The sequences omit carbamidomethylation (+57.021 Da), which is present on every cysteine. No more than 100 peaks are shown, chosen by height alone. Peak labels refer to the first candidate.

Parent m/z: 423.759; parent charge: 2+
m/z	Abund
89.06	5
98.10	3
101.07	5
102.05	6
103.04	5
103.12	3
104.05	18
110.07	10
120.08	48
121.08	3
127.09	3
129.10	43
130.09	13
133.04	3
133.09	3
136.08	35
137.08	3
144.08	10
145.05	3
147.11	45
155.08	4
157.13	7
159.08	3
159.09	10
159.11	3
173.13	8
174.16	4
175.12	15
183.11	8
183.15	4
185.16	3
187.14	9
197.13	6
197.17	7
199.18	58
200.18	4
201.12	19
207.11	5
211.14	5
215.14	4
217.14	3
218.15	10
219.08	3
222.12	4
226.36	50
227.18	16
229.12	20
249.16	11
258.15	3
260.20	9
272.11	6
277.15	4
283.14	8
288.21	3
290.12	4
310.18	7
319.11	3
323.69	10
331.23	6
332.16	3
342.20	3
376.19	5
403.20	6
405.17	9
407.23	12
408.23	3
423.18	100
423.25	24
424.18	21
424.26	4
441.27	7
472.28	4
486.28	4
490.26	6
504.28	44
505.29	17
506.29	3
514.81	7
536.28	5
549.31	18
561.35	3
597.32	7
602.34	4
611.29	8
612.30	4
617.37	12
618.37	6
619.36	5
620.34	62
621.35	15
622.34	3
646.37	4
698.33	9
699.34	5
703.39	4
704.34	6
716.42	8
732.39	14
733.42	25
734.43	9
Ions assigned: 147.11 -> y1 +K, 218.15 -> y2 +A, 331.23 -> y3 +L, 549.31 -> y5 +SM, 620.34 -> y6 +A, 733.42 -> y7 +L, 227.18 -> b2 +LL, 129.10 -> y1-H2O, 130.09 -> y1-NH3, 201.12 -> y2-NH3, 602.34 -> y6-H2O, 199.18 -> a2, 272.11 -> ASM-H2O internal, 290.12 -> ASM internal, 332.16 -> SML internal, 104.05 -> imm M, 200.18 -> a2 13C, 621.35 -> y6 13C, 734.43 -> y7 13C
Candidates: {"LLASMLAK": 0.98}
Monoisotopic mass: 845.5045 Da; Matched intensity: 33%; Bond coverage: 6 of 7; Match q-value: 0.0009; Protein match: Phosphoribosyl pyrophosphate synthase-associated protein 1 (PRPSAP1, Q14558); Stretches of unproven order: S4-M5

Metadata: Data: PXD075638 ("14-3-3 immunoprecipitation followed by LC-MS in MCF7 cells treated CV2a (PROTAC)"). This one is from Homo sapiens. Conditions of this sample: strain: MCF7; material: cells; extract: pan-14-3-3 immunoprecipitation. Proteins were digested with trypsin. Instrument: Orbitrap Exploris 480 (fragmentation by HCD).